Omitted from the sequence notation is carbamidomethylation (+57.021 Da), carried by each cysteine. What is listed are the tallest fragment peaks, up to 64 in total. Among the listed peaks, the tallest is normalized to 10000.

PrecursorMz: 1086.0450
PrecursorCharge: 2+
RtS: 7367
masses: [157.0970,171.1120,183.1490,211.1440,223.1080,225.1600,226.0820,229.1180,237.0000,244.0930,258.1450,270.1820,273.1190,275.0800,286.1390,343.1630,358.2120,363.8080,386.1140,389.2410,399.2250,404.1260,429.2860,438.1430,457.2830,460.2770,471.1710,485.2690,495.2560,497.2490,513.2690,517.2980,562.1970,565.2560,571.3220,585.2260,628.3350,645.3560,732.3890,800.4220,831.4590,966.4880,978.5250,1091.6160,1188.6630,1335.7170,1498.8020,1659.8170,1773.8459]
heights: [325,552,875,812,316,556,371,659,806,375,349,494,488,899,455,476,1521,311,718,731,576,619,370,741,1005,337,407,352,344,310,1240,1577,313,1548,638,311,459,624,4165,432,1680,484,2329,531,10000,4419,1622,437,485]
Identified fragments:
389.2410,y_3
460.2770,y_4
517.2980,y_5
645.3560,y_6
732.3890,y_7
831.4590,y_8
978.5250,y_9
1091.6160,y_10
1188.6630,y_11
1335.7170,y_12
1498.8020,y_13
171.1120,b_2
270.1820,b_3
399.2250,b_4
513.2690,b_5
258.1450,y_2-H2O
628.3350,y_6-NH3
495.2560,b_5-H2O
485.2690,a_5
157.0970,internal GV
183.1490,internal PI-CO
211.1440,internal PI
226.0820,internal EN-H2O
229.1180,internal VE
244.0930,internal EN
273.1190,internal SQG
275.0800,internal NC
286.1390,internal GVE
343.1630,internal VEN
358.2120,internal FPI
386.1140,internal ENC-H2O
404.1260,internal ENC
438.1430,internal NCY
457.2830,internal PIFV
471.1710,internal CYF
Candidate peptides: {"LGVENCYFPIFVSQGALEK": 0.99}
Mods: only the fixed ones | Theoretical neutral mass: 2170.0769 Da | Precursor error: -0.7 ppm | Share of listed intensity explained: 85% | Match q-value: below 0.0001 | Observed mass: 2170.075 Da

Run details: The biological material was derived from Rattus norvegicus. Enzymatic digestion was performed using trypsin. Which instrument? Q Exactive.